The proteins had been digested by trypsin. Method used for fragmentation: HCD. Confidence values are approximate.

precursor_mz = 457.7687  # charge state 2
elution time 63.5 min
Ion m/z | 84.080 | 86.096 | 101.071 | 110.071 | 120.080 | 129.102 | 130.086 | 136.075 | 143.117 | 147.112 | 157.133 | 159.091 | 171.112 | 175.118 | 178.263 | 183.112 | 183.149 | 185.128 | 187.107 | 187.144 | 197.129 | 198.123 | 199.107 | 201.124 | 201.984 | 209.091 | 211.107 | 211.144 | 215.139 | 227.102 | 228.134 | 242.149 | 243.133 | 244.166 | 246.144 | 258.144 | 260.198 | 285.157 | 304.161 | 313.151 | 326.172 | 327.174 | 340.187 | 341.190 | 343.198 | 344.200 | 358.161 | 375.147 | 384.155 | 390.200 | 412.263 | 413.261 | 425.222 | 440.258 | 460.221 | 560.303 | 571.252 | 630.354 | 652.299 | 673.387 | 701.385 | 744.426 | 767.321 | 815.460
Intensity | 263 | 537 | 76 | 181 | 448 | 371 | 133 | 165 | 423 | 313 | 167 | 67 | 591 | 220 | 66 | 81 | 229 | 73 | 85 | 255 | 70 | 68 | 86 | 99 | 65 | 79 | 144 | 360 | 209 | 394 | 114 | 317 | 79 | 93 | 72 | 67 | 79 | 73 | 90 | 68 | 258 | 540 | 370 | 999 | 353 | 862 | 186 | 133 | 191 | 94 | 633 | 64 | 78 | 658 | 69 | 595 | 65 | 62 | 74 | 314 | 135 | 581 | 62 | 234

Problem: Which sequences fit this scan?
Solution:
1) VAAIGLNEK | very high, 99%

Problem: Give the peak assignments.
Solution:
147.112: y1
390.200: y3
560.303: y5
673.387: y6
744.426: y7
815.460: y8
171.112: b2
242.149: b3
129.102: y1-18
130.086: y1-17
258.144: y2-18
143.117: a2
285.157: internal-GLN
84.080: immonium K-17
86.096: immonium L/I

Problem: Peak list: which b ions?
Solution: b2 and b3.

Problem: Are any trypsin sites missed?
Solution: None present.

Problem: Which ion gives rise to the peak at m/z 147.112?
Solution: The identity of the m/z 147.112 peak is y1: the last residue (K), charge 1+.

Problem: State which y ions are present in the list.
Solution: y1, y3, y5, y6, y7 and y8.